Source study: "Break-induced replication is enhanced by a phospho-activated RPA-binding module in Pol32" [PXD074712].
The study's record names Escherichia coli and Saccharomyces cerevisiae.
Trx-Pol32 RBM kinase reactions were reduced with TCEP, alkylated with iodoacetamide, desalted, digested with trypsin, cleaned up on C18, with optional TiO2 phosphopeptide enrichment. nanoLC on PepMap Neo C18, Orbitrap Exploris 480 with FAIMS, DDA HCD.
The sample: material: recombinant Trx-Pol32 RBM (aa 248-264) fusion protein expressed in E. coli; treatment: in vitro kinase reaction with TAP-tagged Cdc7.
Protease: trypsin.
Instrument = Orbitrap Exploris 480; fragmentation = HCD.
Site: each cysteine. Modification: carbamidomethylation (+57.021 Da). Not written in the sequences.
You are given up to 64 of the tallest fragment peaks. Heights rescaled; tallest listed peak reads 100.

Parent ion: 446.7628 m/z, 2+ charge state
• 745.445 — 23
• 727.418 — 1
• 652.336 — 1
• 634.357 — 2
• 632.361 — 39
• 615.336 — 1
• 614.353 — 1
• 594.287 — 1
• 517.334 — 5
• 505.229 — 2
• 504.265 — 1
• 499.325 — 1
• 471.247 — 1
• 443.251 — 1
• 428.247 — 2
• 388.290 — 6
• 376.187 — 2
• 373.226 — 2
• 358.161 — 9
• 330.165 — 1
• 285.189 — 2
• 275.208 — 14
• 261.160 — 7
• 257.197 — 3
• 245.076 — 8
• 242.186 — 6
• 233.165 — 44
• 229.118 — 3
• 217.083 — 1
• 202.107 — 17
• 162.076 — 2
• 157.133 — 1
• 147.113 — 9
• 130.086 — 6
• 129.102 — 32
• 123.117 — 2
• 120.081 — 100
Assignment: FLDEIKK
Chance of being right: 0.90
Close rivals: none
Chemical formula: C42H69N9O12
Calculated monoisotopic mass: 891.5066 Da
Precursor mass error: +5.0 ppm
Share of listed intensity explained: 91%
Bonds covered: 6 of 6
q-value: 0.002
Protein match: RNA 2'-phosphotransferase (kptA, P39380)
Location: 111-117
Species: Escherichia coli
Order not shown by the fragments: none
Ion assignments: 120.081 [immonium F], 129.102 [y1-H2O], 130.086 [y1-NH3], 147.113 [y1], 217.083 [int DE-CO], 229.118 [int LD], 233.165 [a2], 242.186 [int IK], 245.076 [int DE], 257.197 [y2-H2O], 261.160 [b2], 275.208 [y2], 358.161 [int LDE], 373.226 [y6(2+)], 376.187 [b3], 388.290 [y3], 471.247 [int LDEI], 499.325 [y4-H2O], 505.229 [b4], 517.334 [y4], 614.353 [y5-H2O], 615.336 [y5-NH3], 632.361 [y5], 745.445 [y6]